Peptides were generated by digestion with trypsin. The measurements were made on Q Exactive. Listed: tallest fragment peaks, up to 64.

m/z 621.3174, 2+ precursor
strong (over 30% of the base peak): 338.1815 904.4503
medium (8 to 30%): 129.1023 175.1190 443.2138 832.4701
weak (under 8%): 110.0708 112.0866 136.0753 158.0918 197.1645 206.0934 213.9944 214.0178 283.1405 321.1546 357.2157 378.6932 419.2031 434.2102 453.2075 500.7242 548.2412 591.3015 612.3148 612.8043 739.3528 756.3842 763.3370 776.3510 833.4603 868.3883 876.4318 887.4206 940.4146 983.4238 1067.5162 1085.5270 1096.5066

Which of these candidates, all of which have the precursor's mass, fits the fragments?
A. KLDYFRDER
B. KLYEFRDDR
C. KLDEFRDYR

The answer is C, KLDEFRDYR. b and y ions with a match: 5 for A, 4 for B and 10 for C.

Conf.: confident, 99%
Ions assigned:
112.0866 imm(R-NH3)
136.0753 imm(Y)
158.0918 y1-NH3
175.1190 y1
321.1546 y2-NH3
338.1815 y2
357.2157 b3
378.6932 y5²⁺
419.2031 FRD internal
434.2102 y6-H2O²⁺
443.2138 y6²⁺
453.2075 y3
500.7242 y7²⁺
591.3015 y4-H2O
612.3148 precursor-H2O²⁺
612.8043 precursor-NH3²⁺
739.3528 y5-NH3
756.3842 y5
868.3883 y6-NH3
887.4206 b7-NH3
904.4503 b7
983.4238 y7-NH3
1067.5162 b8
1096.5066 y8-NH3